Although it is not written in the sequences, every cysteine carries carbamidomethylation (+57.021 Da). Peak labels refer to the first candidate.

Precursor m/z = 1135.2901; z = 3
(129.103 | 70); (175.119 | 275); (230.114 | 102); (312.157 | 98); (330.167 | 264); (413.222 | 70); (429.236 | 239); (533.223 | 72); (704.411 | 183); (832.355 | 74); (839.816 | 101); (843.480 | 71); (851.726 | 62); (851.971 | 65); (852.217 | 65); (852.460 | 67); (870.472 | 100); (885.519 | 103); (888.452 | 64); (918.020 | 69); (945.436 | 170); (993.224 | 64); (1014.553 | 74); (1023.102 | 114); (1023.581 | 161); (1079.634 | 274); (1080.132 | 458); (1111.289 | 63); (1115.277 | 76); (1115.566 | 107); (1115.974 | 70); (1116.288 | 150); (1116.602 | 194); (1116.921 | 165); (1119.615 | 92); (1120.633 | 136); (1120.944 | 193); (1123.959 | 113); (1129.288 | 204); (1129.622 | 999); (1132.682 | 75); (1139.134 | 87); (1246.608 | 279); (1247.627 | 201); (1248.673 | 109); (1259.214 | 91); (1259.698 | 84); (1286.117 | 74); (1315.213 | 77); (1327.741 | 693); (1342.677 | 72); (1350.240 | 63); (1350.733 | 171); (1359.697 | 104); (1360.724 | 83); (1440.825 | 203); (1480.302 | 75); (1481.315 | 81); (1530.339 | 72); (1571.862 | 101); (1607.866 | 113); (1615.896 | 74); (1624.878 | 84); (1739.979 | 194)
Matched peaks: y1 +R = 175.119, y6 = 704.411, y15^2 = 918.020, y18^2 +IPI = 1079.634, b3 +(+42.01)-SSI = 330.167, b4 +V = 429.236, b8 = 888.452, b11 +SRD = 1246.608, b12 +I = 1359.697, b23^2 = 1350.733, b27^2 = 1571.862, y7-17 = 843.480, y23-17^2 = 1350.240, b3-18 = 312.157, b12-17 = 1342.677, p-18^3 = 1129.288, p-17^3 = 1129.622, y18^2 M+1 = 1080.132
Likeliest peptide: (+42.01)-SSIVMKAESRDIPIWGTLIQYIRPVFVSR [highly likely]
PTMs: acetylation on the N-terminus
Molecular formula: C156H251N41O42S
Explained intensity: 43%
Protein: Lysophosphatidylcholine acyltransferase 1 (LPCAT1, Q8NF37)
Taxon: Homo sapiens
Observed mass: 3402.848 Da

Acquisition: The sample was sourced from Homo sapiens. Fragmentation used: HCD.